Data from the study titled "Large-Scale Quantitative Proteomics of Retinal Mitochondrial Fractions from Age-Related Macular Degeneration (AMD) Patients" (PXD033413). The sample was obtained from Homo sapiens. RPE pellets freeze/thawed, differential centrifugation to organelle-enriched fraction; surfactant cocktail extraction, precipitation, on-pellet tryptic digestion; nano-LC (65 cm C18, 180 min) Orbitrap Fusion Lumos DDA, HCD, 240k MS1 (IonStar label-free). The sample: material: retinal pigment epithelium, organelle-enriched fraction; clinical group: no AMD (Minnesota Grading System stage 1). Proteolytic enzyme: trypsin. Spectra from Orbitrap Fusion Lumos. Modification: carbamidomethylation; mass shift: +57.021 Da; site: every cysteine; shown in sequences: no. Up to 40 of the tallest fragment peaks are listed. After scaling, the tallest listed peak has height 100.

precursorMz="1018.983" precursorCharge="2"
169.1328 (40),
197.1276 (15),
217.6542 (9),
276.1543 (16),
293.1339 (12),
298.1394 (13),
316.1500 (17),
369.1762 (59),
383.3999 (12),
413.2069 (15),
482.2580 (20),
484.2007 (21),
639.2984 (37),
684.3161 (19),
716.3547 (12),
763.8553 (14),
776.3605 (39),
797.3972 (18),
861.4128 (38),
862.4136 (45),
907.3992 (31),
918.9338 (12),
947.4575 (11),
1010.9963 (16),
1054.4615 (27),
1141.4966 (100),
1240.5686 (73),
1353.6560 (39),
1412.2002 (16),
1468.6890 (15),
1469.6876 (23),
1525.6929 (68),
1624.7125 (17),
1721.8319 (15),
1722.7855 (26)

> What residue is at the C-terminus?
Lysine (K)

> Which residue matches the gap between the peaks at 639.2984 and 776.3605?
Gap of 137.0621 observed, consistent with residue mass 137.0589 for histidine (H).

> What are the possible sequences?
VTDPVGDIVSFMHSFEEK, near certain, 99%

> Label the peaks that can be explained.
276.1543 y2 | 639.2984 y5 | 776.3605 y6 | 907.3992 y7 | 1054.4615 y8 | 1141.4966 y9 | 1240.5686 y10 | 1353.6560 y11 | 1468.6890 y12 | 1525.6929 y13 | 1721.8319 y15 | 861.4128 y15++ | 918.9338 y16++ | 316.1500 b3 | 413.2069 b4 | 684.3161 b7 | 797.3972 b8 | 298.1394 b3-H2O | 169.1328 int PV-CO | 197.1276 int PV | 369.1762 int DPVG | 482.2580 int PVGDI | 1469.6876 y12 iso1

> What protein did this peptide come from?
FAS-associated factor 2 (FAF2, Q96CS3), residues 129 to 146.

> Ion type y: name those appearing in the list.
y2, y5, y6, y7, y8, y9, y10, y11, y12, y13, y15 and y16.

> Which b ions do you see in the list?
b3, b4, b7 and b8.

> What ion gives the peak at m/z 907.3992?
The peak at m/z 907.3992 comes from y7, that is, the last 7 residues (MHSFEEK), charge 1+.